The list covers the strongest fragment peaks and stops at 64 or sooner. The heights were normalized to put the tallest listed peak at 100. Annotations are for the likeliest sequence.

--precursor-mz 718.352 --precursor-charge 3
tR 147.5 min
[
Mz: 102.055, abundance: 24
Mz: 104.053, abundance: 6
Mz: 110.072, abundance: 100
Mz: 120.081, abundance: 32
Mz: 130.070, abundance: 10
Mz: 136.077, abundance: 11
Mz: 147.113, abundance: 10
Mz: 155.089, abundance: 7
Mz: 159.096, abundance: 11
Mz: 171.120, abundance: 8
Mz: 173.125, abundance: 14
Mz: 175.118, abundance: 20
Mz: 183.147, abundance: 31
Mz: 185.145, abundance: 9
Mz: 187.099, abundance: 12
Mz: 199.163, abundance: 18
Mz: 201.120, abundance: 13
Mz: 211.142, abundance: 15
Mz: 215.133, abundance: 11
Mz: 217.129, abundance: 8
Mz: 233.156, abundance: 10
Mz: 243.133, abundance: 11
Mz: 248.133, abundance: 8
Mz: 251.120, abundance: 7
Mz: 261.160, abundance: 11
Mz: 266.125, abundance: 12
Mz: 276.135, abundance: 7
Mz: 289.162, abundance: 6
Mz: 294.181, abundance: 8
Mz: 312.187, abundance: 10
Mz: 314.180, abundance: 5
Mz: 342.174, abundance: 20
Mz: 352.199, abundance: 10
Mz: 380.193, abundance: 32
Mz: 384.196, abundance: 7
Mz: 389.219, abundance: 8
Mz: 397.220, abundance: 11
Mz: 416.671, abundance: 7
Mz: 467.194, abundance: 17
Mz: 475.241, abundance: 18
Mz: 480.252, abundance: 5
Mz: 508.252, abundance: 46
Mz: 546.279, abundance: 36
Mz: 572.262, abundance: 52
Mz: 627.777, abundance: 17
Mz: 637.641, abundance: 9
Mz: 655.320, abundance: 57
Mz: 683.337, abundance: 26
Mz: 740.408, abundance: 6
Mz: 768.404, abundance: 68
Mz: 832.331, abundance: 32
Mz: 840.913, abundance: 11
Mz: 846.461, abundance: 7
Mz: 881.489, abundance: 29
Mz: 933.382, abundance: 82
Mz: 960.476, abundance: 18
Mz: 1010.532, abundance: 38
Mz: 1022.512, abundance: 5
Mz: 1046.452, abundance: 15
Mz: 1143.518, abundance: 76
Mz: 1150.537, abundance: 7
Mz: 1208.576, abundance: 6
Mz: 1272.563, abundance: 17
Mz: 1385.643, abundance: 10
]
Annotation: 102.06 -> a1, 110.07 -> imm(H), 120.08 -> imm(F), 175.12 -> y1, 243.13 -> b2, 261.16 -> internal-FL, 266.13 -> internal-HQ, 276.14 -> internal-QF, 289.16 -> y2, 342.17 -> y5^2+, 352.20 -> a3, 380.19 -> b3, 389.22 -> internal-QFL, 416.67 -> y6^2+, 467.19 -> y7^2+, 475.24 -> y3, 508.25 -> b4, 546.28 -> y4, 572.26 -> y9^2+, 627.78 -> y10-18^2+, 637.64 -> y15^3+, 655.32 -> b5, 683.34 -> y5, 740.41 -> a6, 768.40 -> b6, 832.33 -> y6, 881.49 -> b7, 933.38 -> y7, 1010.53 -> b8, 1143.52 -> y9, 1272.56 -> y10, 1385.64 -> y11
Candidate sequences:
1) [Acetyl]-SLHQFLLEPITC[Methylthio]HAWNR (0.99)
Modified residues: acetylation on the N-terminus and methylthio (MMTS) blocking on C12
Calculated monoisotopic mass: 2152.0346 Da
Share of listed intensity explained: 74%
Cleavages seen: 14 of 16
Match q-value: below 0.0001
Protein match: Actin-related protein 2/3 complex subunit (ARPC1A, A0A8V0ZJ54)
Order not shown by the fragments: S1-L2, P9-I10

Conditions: Material from Gallus gallus was analysed. Conditions of this sample: strain: specific-pathogen-free White Leghorn; material: spleen; time: 4 days post-infection. The protease used was trypsin. Instrument | Q Exactive.